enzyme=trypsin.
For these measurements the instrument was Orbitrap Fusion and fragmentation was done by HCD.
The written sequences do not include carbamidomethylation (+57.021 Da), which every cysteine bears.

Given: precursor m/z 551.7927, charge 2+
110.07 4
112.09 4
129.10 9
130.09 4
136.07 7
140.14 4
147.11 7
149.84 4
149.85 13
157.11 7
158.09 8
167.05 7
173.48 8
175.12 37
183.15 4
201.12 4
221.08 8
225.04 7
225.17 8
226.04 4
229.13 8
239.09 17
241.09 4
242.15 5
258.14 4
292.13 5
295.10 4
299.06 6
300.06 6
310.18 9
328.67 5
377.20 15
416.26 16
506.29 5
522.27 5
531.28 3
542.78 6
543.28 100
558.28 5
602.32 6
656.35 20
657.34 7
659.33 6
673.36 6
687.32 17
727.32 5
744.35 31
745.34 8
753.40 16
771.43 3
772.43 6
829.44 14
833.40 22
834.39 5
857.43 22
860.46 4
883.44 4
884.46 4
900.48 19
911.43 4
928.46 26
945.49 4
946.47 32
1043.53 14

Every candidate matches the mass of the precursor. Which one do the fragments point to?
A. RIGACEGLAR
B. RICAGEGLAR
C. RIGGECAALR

B, i.e. RICAGEGLAR. b and y ions that find a matching peak: 9 for A, 11 for B and 5 for C.

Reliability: firm
Fragment ions:
- 175.12: y1
- 416.26: y4
- 602.32: y6
- 673.36: y7
- 833.40: y8
- 946.47: y9
- 558.28: b5
- 687.32: b6
- 744.35: b7
- 857.43: b8
- 928.46: b9
- 157.11: y1-H2O
- 158.09: y1-NH3
- 229.13: y2-NH3
- 656.35: y7-NH3
- 328.67: y7-NH3++
- 727.32: b7-NH3
- 911.43: b9-NH3
- 659.33: a6
- 829.44: a8
- 900.48: a9
- 542.78: p-H2O++
- 543.28: p-NH3++
- 242.15: int. GLA
- 112.09: imm R-NH3